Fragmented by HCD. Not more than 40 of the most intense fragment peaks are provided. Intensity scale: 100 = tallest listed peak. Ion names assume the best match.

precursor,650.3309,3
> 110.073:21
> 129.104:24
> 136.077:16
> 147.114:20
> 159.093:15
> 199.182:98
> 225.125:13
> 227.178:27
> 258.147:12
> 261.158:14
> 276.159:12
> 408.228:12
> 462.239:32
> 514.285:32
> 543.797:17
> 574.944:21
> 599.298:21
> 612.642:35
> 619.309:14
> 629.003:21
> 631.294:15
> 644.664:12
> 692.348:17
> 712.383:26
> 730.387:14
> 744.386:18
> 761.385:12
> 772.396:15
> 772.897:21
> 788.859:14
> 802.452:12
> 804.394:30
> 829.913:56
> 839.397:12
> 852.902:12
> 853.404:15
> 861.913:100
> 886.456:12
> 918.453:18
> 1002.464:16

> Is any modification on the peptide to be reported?
The answer is yes: oxidation on M10.

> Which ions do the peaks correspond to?
| m/z | ion |
|---|---|
| 110.073 | immonium H |
| 129.104 | y1-H2O |
| 147.114 | y1 |
| 159.093 | immonium W |
| 199.182 | a2 |
| 227.178 | b2 |
| 258.147 | y2-H2O |
| 276.159 | y2 |
| 462.239 | y3 |
| 574.944 | y14+++ |
| 599.298 | y4 |
| 612.642 | y15+++ |
| 619.309 | b11++ |
| 629.003 | parent-CH4SO+++ |
| 644.664 | parent-NH3+++ |
| 692.348 | y11++ |
| 712.383 | y5 |
| 744.386 | b13++ |
| 772.396 | y13-CH4SO++ |
| 772.897 | y13-CH4SO++ iso1 |
| 804.394 | y13++ |
| 829.913 | y14-CH4SO++ |
| 852.902 | y14-H2O++ |
| 853.404 | y14-NH3++ |
| 861.913 | y14++ |
| 886.456 | y15-CH4SO++ |
| 918.453 | y15++ |

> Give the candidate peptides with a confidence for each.
LLDSHRPVGM(+15.99)DIHWEK (99%)